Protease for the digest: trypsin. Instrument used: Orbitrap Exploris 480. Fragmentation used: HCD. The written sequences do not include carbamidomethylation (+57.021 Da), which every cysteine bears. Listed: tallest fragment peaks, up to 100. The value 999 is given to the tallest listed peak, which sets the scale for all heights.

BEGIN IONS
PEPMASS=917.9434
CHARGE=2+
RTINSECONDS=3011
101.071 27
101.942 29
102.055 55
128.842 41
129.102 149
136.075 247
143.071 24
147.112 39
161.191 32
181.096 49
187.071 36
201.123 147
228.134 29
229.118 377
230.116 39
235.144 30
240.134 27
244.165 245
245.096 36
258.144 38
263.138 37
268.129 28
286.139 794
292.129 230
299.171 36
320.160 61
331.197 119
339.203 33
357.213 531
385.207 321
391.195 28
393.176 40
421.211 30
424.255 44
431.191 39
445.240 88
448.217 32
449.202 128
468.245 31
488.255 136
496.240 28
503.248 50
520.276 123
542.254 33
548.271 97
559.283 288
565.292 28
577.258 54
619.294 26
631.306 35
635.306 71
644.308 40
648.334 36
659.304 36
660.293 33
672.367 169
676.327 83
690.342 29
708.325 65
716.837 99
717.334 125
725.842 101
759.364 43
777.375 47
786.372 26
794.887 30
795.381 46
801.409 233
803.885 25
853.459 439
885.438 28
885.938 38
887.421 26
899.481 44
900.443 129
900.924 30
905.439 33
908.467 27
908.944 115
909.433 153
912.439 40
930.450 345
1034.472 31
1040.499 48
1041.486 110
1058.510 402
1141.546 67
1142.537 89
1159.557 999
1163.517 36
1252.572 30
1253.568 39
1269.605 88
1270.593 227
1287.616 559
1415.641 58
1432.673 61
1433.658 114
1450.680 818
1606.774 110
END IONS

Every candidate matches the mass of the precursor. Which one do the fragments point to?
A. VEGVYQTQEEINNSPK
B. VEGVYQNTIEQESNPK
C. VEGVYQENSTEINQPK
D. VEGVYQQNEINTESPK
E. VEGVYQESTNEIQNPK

The peptide is VEGVYQTQEEINNSPK (A).

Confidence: confident, 99%
Peak labels:
1159.557	y10+
1450.680	y12+
286.139	b3+
1287.616	y11+
357.213	a4+
1058.510	y9+
229.118	b2+
930.450	y8+
385.207	b4+
559.283	y5+
136.075	immonium Y
244.165	y2+
801.409	y7+
292.129	internal-YQ
1270.593	y11-NH3+
672.367	y6+
909.433	prec-NH3++
129.102	y1-H2O+
201.123	a2+
449.202	internal-EGVY
717.334	y12-NH3++
520.276	a5+
331.197	y3+
908.944	prec-H2O++
1433.658	y12-NH3+
1606.774	y14+
1041.486	y9-NH3+
725.842	y12++
716.837	y12-H2O++
548.271	b5+
1142.537	y10-NH3+
1269.605	y11-H2O+
445.240	y4+
676.327	b6+
635.306	y11-H2O++
1141.546	y10-H2O+
1432.673	y12-H2O+
320.160	internal-GVY
102.055	immonium E
1040.499	y9-H2O+
777.375	b7+
795.381	y14-NH3++
759.364	b7-H2O+
393.176	internal-YQT
644.308	y11++
912.439	y8-H2O+
147.112	y1+
258.144	a3+
263.138	internal-VY
1163.517	b10+
187.071	internal-EG
659.304	b6-NH3+
648.334	a6+
905.439	b8+
542.254	y5-NH3+
448.217	internal-GVYQ
1034.472	b9+
794.887	y14-H2O++
235.144	internal-VY-CO
228.134	internal-IN
391.195	internal-VYQ
268.129	b3-H2O+
101.071	immonium Q
887.421	b8-H2O+
803.885	y14++